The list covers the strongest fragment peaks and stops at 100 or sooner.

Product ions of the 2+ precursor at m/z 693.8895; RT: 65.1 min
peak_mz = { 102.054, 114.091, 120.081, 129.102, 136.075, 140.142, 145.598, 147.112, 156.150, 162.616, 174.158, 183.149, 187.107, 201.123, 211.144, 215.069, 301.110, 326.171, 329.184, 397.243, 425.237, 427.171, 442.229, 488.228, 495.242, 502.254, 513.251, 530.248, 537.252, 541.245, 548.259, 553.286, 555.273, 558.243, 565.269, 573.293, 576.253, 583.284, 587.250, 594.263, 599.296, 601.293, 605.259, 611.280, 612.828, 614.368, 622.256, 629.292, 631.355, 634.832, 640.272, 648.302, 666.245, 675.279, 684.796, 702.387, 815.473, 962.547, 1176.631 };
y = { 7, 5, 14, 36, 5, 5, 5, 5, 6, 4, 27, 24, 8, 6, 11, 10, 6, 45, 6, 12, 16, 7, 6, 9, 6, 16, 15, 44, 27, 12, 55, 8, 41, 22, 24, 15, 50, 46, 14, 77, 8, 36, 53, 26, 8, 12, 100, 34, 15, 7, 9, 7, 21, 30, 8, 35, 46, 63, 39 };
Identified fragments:
962.547,y9
815.473,y8
326.171,b3
1176.631,y11
702.387,y7
183.149,a2
425.237,b4
631.355,y6
120.081,imm F
397.243,a4
211.144,b2
Top hit: PLDVFLAASNLAR, probability 99%
Mods: none | Molecular formula: C63H103N17O18 | Precursor mass error: -1.6 ppm | Matched intensity: 24% | Bonds covered: 6 of 12 | Organism: Saccharomyces cerevisiae | Measured neutral mass: 1385.764 Da | Stretches of unproven order: P1-L2, A8-R13

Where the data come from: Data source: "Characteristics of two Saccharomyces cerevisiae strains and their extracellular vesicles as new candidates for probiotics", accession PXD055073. The sample analysed here came from Saccharomyces cerevisiae. The study compares the probiotic properties of two Saccharomyces cerevisiae strains with a commercial probiotic yeast (S. boulardii) and characterises their extracellular vesicles. The vesicles were isolated by multistep filtration and their protein cargo was profiled by LC-MS/MS to find extracellular vesicle marker proteins. The sample: material: extracellular vesicles. The sample was digested using trypsin. Spectra from Q Exactive.